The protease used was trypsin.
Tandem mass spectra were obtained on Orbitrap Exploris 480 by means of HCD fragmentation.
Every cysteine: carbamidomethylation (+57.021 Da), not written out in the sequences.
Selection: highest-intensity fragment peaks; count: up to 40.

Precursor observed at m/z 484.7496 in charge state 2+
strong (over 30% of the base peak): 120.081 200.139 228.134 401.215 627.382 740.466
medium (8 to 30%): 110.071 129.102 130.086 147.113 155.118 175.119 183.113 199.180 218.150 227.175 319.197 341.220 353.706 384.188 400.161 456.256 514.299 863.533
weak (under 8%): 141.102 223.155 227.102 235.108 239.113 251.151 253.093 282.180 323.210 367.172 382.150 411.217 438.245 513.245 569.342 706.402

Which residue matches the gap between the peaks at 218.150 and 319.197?
Spacing 101.047 -> threonine (T), residue mass 101.048.

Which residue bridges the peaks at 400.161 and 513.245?
Difference 113.084, in line with leucine or isoleucine (L/I) (residue mass 113.084).

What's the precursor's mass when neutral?
967.485 Da; that is (m/z − 1.00728) times 2.

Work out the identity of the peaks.
147.113 y_1+ +K | 218.150 y_2+ +A | 319.197 y_3+ +T | 456.256 y_4+ +H | 569.342 y_5+ +I | 706.402 y_6+ +H | 353.706 y_6++ | 411.217 y_7++ +D | 400.161 b_3+ +FDH | 513.245 b_4+ +I | 129.102 y_1-H2O+ | 130.086 y_1-NH3+ | 200.139 y_2-H2O+ | 438.245 y_4-H2O+ | 382.150 b_3-H2O+ | 367.172 b_6-H2O++ | 235.108 a_2+ | 110.071 immonium H | 120.081 immonium F

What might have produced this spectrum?
FDHIHTAK
Probability correct: 0.99